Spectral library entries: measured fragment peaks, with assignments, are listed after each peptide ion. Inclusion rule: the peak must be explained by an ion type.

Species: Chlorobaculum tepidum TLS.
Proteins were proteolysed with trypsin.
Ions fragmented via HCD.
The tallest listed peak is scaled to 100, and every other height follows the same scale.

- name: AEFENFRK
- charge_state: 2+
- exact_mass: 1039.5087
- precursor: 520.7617
mass;Abund [%];assignment
201.09;49;b2
249.12;17;internal-EF-CO
259.11;4;internal-EF-H2O
277.12;11;internal-EF
286.19;2;y2-NH3
303.21;5;y2
338.18;4;y5-H2O 2+
347.19;4;y5 2+
348.16;5;b3
391.16;3;internal-FEN
412.21;2;y6-NH3 2+
418.22;3;internal-NFR
420.72;44;y6 2+
433.26;2;y3-NH3
450.28;11;y3
476.24;22;y7-H2O 2+
485.24;11;y7 2+
511.76;2;prec-H2O 2+
547.26;2;internal-ENFR
547.30;10;y4-NH3
564.33;49;y4
675.36;5;y5-H2O
676.34;9;y5-NH3
693.37;54;y5
822.43;3;y6-H2O
823.41;10;y6-NH3
840.44;100;y6
894.41;2;b7
951.47;4;y7-H2O
969.48;7;y7
$$$$
ID confidence: 0.99

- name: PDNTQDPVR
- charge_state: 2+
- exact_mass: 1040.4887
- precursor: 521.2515
mass;Abund [%];assignment
185.09;27;a2
213.09;31;b2
257.16;5;y2-NH3
327.13;10;b3
354.21;11;y3-NH3
371.24;100;y3
486.27;6;y4
614.32;5;y5
715.37;6;y6
829.42;11;y7
944.45;5;y8
$$$$
ID confidence: 0.99

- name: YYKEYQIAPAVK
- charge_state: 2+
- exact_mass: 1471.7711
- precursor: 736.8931
mass;Abund [%];assignment
240.13;14;internal-APA
242.15;6;internal-QI
246.18;22;y2
258.14;5;internal-KE
268.17;38;internal-PAV
292.13;10;internal-YQ
292.17;10;internal-YK
299.14;62;a2
317.22;7;y3
327.13;5;b2
403.16;6;internal-EYQ-H2O
405.21;5;internal-YQI
414.27;100;y4
421.17;6;internal-EYQ
421.21;6;internal-YKE
485.31;31;y5
573.83;23;y10 2+
584.27;19;b4
598.39;17;y6
655.36;9;y11 2+
709.43;6;y7-NH3
726.46;12;y7
875.39;8;b6
889.51;37;y8
988.48;6;b7
1000.55;10;y9-H2O
1018.56;44;y9
1059.51;11;b8
1146.65;29;y10
$$$$
ID confidence: 0.99

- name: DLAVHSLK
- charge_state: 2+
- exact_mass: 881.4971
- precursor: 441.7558
mass;Abund [%];assignment
185.13;2;internal-LA
201.12;100;a2
207.09;2;internal-HS-H2O
225.10;10;internal-HS
229.12;24;b2
237.13;4;internal-VH
242.65;2;y4 2+
260.20;1;y2
292.18;2;y5 2+
300.16;9;b3
306.16;2;internal-VHS-H2O
308.17;10;internal-AVH
320.17;2;internal-HSL-H2O
324.17;3;internal-VHS
327.70;4;y6 2+
338.18;3;internal-HSL
347.23;13;y3
384.24;3;y7 2+
395.20;10;internal-AVHS
437.25;2;internal-VHSL
466.28;5;y4-H2O
484.29;18;y4
565.34;2;y5-H2O
583.36;15;y5
605.31;1;b6-H2O
636.38;4;y6-H2O
654.39;38;y6
718.39;2;b7-H2O
$$$$
ID confidence: 0.99